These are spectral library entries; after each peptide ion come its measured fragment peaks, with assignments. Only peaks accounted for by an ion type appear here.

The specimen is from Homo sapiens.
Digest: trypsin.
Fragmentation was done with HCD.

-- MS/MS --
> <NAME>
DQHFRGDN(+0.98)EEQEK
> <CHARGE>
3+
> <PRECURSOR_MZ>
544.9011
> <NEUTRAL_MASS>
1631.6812
101.071 / 3 imm Q;
102.055 / 24 imm E;
110.072 / 54 imm H;
129.103 / 56 y1-H2O;
130.087 / 27 y1-NH3;
147.113 / 45 y1;
226.082 / 7 b2-H2O;
227.066 / 39 b2-NH3;
240.097 / 7 internal EQ-H2O;
244.094 / 34 b2;
258.108 / 6 internal EQ;
258.144 / 28 y2-H2O;
276.155 / 15 y2;
362.663 / 7 b6-NH3²⁺;
363.141 / 15 b3-H2O;
381.151 / 21 b3;
386.200 / 5 y3-H2O;
387.189 / 16 y3-NH3;
404.219 / 7 y3;
420.175 / 25 b7-NH3²⁺;
428.687 / 21 b7²⁺;
463.872 / 40 y11³⁺;
477.693 / 8 b8-NH3²⁺;
486.201 / 42 b8²⁺;
506.557 / 6 y12³⁺;
515.248 / 6 y4-H2O;
538.897 / 16 precursor-H2O³⁺;
539.230 / 28 precursor-NH3³⁺;
550.725 / 5 b9²⁺;
553.241 / 24 y9²⁺;
615.244 / 6 b10²⁺;
626.777 / 79 y10²⁺;
644.283 / 8 y5-H2O;
662.300 / 67 y5;
679.279 / 6 b11²⁺;
679.775 / 7 b11²⁺ 13C;
686.301 / 8 y11-H2O²⁺;
686.797 / 9 y11-NH3²⁺;
695.305 / 100 y11²⁺;
743.797 / 6 b12²⁺;
777.322 / 16 y6
Confidence: 99%

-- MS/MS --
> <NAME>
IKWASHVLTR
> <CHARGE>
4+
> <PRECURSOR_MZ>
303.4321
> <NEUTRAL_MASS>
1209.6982
110.072 / 33 imm H;
112.087 / 1 imm R-NH3;
158.094 / 8 y1-NH3;
159.092 / 34 imm W;
175.119 / 30 y1;
176.120 / 3 y1 13C;
185.165 / 6 internal VL-CO;
197.103 / 7 internal SH-CO;
207.088 / 3 internal SH-H2O;
209.140 / 5 internal HV-CO;
213.160 / 2 internal VL;
225.098 / 20 internal SH;
230.129 / 9 internal WA-CO;
237.135 / 4 internal HV;
242.187 / 1 b2;
258.124 / 5 internal WA;
259.140 / 11 y2-NH3;
276.167 / 35 y2;
278.126 / 5 internal ASH-H2O;
287.186 / 2 internal KW-CO;
296.136 / 8 internal ASH;
313.193 / 30 y5²⁺;
315.181 / 3 internal KW;
324.165 / 6 internal SHV;
347.701 / 6 y6-H2O²⁺;
356.709 / 25 y6²⁺;
362.200 / 3 b6²⁺;
366.545 / 20 y9³⁺;
371.240 / 5 y3-H2O;
372.224 / 5 y3-NH3;
383.223 / 4 y7-H2O²⁺;
389.251 / 100 y3;
392.227 / 21 y7²⁺;
395.203 / 3 internal ASHV;
473.253 / 3 internal KWAS;
476.262 / 2 y8-H2O²⁺;
476.754 / 31 y8-NH3²⁺;
482.215 / 2 internal WASH;
485.267 / 25 y8²⁺;
488.319 / 78 y4;
625.378 / 13 y5;
712.410 / 24 y6;
723.392 / 2 b6;
783.447 / 16 y7
Confidence: 99%

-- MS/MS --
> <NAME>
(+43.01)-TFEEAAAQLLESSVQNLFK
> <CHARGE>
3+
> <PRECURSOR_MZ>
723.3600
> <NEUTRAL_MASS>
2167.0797
120.080 / 100 imm F;
129.102 / 15 y1-H2O;
130.086 / 7 y1-NH3;
143.081 / 6 internal AA;
145.060 / 10 b1;
147.112 / 19 y1;
199.180 / 9 internal LL-CO;
200.102 / 19 internal AQ;
215.138 / 12 internal LE-CO;
227.174 / 10 internal LL;
228.133 / 11 internal VQ;
241.080 / 8 internal EE-H2O;
242.149 / 9 internal QL;
243.107 / 7 internal QN;
243.133 / 14 internal LE;
249.122 / 21 internal FE-CO;
259.090 / 15 internal EE;
271.141 / 14 internal AAQ;
274.118 / 40 b2-H2O;
277.117 / 27 internal FE;
292.127 / 6 b2;
294.180 / 24 y2;
312.116 / 5 internal EEA-H2O;
313.187 / 7 internal AQL;
330.129 / 11 internal EEA;
342.173 / 10 internal VQN;
384.222 / 7 internal AAQL;
406.159 / 15 internal FEE;
407.264 / 10 y3;
421.169 / 21 b3;
477.195 / 7 internal FEEA;
521.306 / 17 y4;
550.210 / 18 b4;
621.246 / 26 b5;
632.337 / 9 y5-NH3;
649.372 / 23 y5;
692.284 / 20 b6;
763.322 / 11 b7;
835.464 / 26 y7;
904.475 / 6 y8-H2O;
922.495 / 54 y8;
1004.475 / 7 b9;
1033.537 / 11 y9-H2O;
1034.520 / 8 y9-NH3;
1051.537 / 60 y9;
1146.613 / 8 y10-H2O;
1147.606 / 8 y10-NH3;
1164.618 / 38 y10;
1277.709 / 21 y11
Confidence: 99%

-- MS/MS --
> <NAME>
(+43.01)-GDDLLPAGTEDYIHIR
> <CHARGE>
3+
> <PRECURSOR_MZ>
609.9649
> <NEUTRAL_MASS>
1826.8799
136.075 / 9 imm Y;
141.102 / 26 internal PA-CO;
169.096 / 22 internal PA;
175.118 / 27 y1;
183.148 / 6 internal LP-CO;
201.122 / 17 internal DL-CO;
211.143 / 5 internal LP;
216.061 / 19 b2;
226.118 / 12 internal PAG;
229.117 / 11 internal DL;
231.060 / 6 internal DD;
288.201 / 10 y2;
303.092 / 13 a3;
327.166 / 7 internal PAGT;
331.087 / 100 b3;
342.201 / 15 internal DLL;
344.142 / 4 internal DDL;
416.175 / 22 a4;
425.260 / 24 y3;
444.170 / 40 b4;
538.344 / 11 y4;
552.274 / 16 y9²⁺;
578.793 / 6 y10-H2O²⁺;
587.793 / 12 y10²⁺;
627.313 / 18 y11-H2O²⁺;
636.319 / 91 y11²⁺;
692.861 / 13 y12²⁺;
701.407 / 28 y5;
764.355 / 23 b8-H2O;
816.436 / 23 y6;
864.427 / 4 y15²⁺;
945.473 / 23 y7;
1046.522 / 14 y8;
1086.524 / 4 y9-NH3;
1103.542 / 53 y9;
1174.580 / 40 y10;
1271.633 / 11 y11
Confidence: 99%

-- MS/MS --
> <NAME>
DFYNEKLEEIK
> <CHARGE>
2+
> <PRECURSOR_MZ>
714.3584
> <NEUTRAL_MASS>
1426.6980
120.081 / 11 imm F;
129.103 / 35 y1-H2O;
130.087 / 25 y1-NH3;
136.076 / 40 imm Y;
147.113 / 48 y1;
235.109 / 68 a2;
242.187 / 14 y2-H2O;
244.094 / 6 internal NE;
260.198 / 100 y2;
263.103 / 47 b2;
278.114 / 10 internal YN;
283.146 / 7 internal FY-CO;
311.141 / 2 internal FY;
371.231 / 17 y3-H2O;
389.241 / 12 y3;
407.158 / 3 internal YNE;
426.167 / 9 b3;
485.264 / 2 internal LEEI;
500.273 / 9 y4-H2O;
501.777 / 2 y8²⁺;
518.287 / 18 y4;
540.211 / 6 b4;
574.801 / 2 y9-NH3²⁺;
583.312 / 12 y9²⁺;
613.359 / 11 y5-H2O;
631.369 / 29 y5;
652.230 / 5 b5-NH3;
656.843 / 15 y10²⁺;
669.254 / 17 b5;
705.851 / 6 precursor-NH3²⁺;
759.465 / 34 y6;
797.353 / 2 b6;
870.499 / 3 y7-H2O;
888.512 / 19 y7;
892.426 / 6 b7-H2O;
910.431 / 8 b7;
985.523 / 15 y8-NH3;
1002.552 / 40 y8;
1039.478 / 10 b8;
1148.597 / 12 y9-NH3;
1150.510 / 5 b9-H2O;
1151.504 / 6 b9-NH3;
1165.614 / 25 y9;
1168.519 / 40 b9;
1281.598 / 13 b10
Confidence: 99%